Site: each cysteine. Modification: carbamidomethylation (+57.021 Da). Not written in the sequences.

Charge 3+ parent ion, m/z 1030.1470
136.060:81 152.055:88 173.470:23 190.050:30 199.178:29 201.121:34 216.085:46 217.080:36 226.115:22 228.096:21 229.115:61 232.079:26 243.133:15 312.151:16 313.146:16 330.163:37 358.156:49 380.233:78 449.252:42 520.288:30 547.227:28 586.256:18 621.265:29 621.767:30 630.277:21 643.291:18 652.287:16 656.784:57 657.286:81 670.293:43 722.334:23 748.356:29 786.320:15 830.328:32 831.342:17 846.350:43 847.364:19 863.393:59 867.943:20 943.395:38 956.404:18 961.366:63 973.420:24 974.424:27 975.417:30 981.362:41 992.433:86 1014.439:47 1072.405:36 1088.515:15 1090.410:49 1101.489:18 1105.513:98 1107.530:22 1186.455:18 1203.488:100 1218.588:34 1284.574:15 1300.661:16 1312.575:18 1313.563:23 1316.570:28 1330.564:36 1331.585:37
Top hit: VEEPSQCLASGTAISELIIEDNNAS(+79.97)PQK(+8.01) (confidence 99%)
Mods: phosphorylation on S25 and a heavy SILAC label on K28
Chemical formula: C119[13C]6H207N32[15N]2O52PS
Calculated mass: 3087.4199 Da
Cleavages seen: 15 of 27
Source protein: Telomere-associated protein RIF1 (RIF1, Q5UIP0)
Protein positions: 2120-2147
Taxon: Homo sapiens
Neutral mass: 3087.419 Da
Order not shown by the fragments: V1-E2, P4-Q6, G11-A13, I14-L17, N22-A24, P26-K28
Assignments: y10 at 1203.488, y10-H3PO4 at 1105.513, y9-H3PO4 at 992.433, internal PSQCLA at 657.286, y3 at 380.233, y8 at 961.366, b2 at 229.115, y8-H3PO4 at 863.393, b3 at 358.156, y9 at 1090.410, b9 at 1014.439, b6 at 670.293, y7 at 846.350, y4-H3PO4 at 449.252, b8 at 943.395, b13 isotope at 1331.585, a3 at 330.163, y9-H2O at 1072.405, internal SE at 217.080, b13 at 1330.564, y11-H3PO4 at 1218.588, a2 at 201.121, b7 at 830.328, y5-H3PO4 at 520.288, y7-H3PO4 at 748.356, y11 at 1316.570, y4 at 547.227, b13-NH3 at 1313.563, internal PQ at 226.115, y7 isotope at 847.364, y10-NH3 at 1186.455, b13-H2O at 1312.575, internal PSQCL at 586.256, b10 at 1101.489, b7 isotope at 831.342, internal PSQ at 313.146, b6-H2O at 652.287, internal EL at 243.133

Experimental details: Sample organism: Homo sapiens. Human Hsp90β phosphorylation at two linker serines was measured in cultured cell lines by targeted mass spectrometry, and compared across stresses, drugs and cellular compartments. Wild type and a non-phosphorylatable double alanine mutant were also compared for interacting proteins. For these measurements the instrument was Orbitrap Fusion.